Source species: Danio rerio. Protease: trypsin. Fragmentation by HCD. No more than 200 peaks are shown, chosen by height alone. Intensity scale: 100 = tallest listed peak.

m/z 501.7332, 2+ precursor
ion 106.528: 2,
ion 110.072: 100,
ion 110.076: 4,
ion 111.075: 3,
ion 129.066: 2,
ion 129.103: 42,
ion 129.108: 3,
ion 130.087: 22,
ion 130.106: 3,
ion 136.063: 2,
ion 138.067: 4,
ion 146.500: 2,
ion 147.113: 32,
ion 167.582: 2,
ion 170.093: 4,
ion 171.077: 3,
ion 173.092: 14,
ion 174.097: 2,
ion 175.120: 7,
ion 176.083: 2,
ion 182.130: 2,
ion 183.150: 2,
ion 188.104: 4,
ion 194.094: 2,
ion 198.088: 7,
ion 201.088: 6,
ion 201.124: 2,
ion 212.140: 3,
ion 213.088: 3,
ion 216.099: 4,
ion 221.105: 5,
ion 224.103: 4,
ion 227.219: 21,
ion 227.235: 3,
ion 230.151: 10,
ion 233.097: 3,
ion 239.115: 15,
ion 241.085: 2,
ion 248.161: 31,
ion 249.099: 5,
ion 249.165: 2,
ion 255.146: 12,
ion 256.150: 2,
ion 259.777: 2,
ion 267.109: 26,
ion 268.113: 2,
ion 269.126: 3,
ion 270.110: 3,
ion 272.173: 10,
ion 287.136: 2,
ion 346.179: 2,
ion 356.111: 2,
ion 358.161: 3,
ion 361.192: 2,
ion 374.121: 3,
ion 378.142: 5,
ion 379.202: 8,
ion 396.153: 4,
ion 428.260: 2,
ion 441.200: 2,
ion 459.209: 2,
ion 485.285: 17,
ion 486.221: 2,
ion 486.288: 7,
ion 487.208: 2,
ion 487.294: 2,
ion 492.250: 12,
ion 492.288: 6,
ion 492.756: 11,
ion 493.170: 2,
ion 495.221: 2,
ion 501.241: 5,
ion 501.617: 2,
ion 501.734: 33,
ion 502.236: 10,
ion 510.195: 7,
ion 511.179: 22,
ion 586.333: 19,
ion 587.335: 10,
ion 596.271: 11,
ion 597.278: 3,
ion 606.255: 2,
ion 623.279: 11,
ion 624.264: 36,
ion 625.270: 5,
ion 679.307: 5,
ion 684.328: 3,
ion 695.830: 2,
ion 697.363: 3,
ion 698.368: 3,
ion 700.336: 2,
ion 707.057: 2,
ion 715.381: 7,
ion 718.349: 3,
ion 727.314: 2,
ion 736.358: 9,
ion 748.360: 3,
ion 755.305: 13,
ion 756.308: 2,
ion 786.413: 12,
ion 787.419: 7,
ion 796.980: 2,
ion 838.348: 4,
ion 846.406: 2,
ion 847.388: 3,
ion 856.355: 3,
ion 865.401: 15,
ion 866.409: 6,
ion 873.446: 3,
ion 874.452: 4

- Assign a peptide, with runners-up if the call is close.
  1) HEEN[+0.9840]LMTK, probability 0.99

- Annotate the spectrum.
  [(110.07, "Imm-H"), (111.08, "Imm-H 13C"), (129.10, "y1-H2O"), (130.09, "y1-NH3"), (130.11, "y1-H2O 13C"), (147.11, "y1"), (230.15, "y2-H2O"), (233.10, "int. MT"), (239.12, "a2"), (248.16, "y2"), (249.10, "b2-H2O"), (249.17, "y2 13C"), (267.11, "b2"), (268.11, "b2 13C"), (346.18, "int. LMT"), (356.11, "int. EEN[+0.9840]-H2O"), (358.16, "int. EN[+0.9840]L"), (361.19, "y3-H2O"), (374.12, "int. EEN[+0.9840]"), (378.14, "b3-H2O"), (379.20, "y3"), (396.15, "b3"), (487.21, "int. EEN[+0.9840]L"), (492.29, "y4"), (493.17, "b4-H2O"), (501.73, "precursor^2"), (502.24, "precursor^2 13C"), (511.18, "b4"), (596.27, "a5"), (597.28, "a5 13C"), (606.26, "b5-H2O"), (624.26, "b5"), (625.27, "b5 13C"), (718.35, "y6-H2O"), (727.31, "a6"), (736.36, "y6"), (755.31, "b6"), (756.31, "b6 13C"), (838.35, "b7-H2O"), (847.39, "y7-H2O"), (856.36, "b7"), (865.40, "y7"), (866.41, "y7 13C")]

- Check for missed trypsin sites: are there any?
  Missed cleavages: none.